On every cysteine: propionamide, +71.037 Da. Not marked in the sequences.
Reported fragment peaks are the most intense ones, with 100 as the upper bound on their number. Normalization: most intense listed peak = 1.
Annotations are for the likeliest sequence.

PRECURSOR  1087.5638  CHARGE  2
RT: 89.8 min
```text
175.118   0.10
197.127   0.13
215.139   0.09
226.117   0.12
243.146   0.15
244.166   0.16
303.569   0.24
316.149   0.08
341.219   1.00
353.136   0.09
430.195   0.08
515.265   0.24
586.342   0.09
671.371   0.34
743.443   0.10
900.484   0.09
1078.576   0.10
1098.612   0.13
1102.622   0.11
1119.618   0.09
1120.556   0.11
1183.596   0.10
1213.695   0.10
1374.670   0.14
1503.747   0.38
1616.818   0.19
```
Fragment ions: y2 = 244.166; y3 = 341.219; y4 = 515.265; y11 = 1374.670; y12 = 1503.747; y13 = 1616.818; b3 = 316.149; b4 = 430.195; b6 = 671.371; internal-NK = 243.146
Plausible peptides:
* TDVNKIEEFLEEVLCPPK | 0.90
Modifications: only the fixed ones
Precursor mass error: +7.1 ppm
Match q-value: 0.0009
Organism: Bos taurus
Neutral mass: 2173.113 Da
Stretches of unproven order: T1-V3, E8-L14, P17-K18

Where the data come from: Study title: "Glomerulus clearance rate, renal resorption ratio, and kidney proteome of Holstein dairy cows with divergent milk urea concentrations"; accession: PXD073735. Material from Bos taurus was analysed. Sample details: strain: German Holstein; material: kidney cortex and medulla; medium: total mixed ration, 15% crude protein. Enzyme: trypsin. MS used: Q Exactive HF.